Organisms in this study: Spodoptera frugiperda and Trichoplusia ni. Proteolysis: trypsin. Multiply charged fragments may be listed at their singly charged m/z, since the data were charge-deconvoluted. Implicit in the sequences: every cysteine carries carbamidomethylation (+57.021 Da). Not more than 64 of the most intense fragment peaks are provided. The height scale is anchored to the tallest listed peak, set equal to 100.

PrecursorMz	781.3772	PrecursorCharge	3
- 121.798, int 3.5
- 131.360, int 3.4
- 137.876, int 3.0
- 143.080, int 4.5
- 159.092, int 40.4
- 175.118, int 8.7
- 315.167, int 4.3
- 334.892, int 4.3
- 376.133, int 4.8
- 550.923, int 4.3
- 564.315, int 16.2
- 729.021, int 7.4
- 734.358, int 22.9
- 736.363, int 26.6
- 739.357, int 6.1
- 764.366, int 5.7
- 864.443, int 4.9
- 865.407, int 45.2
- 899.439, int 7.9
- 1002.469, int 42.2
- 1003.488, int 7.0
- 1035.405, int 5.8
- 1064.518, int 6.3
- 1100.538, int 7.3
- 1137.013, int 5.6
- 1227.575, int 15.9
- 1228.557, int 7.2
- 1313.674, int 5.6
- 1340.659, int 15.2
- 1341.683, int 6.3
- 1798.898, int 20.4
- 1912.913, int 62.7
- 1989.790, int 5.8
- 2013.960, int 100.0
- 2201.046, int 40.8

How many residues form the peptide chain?
21 residues.

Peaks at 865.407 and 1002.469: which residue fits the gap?
Subtraction gives 137.062, which matches the residue mass of histidine (H) (137.059).

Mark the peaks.
143.080 (b2), 159.092 (imm(W)), 175.118 (y1), 564.315 (y4), 736.363 (y6), 739.357 (b14^2), 865.407 (y7), 899.439 (y16^2), 1002.469 (y8), 1100.538 (y19^2), 1227.575 (b12), 1340.659 (b13), 1912.913 (y17), 2013.960 (y18)

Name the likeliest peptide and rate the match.
AAWTDAARPASEIHEGDFLER - confident

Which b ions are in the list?
b2, b12, b13 and b14.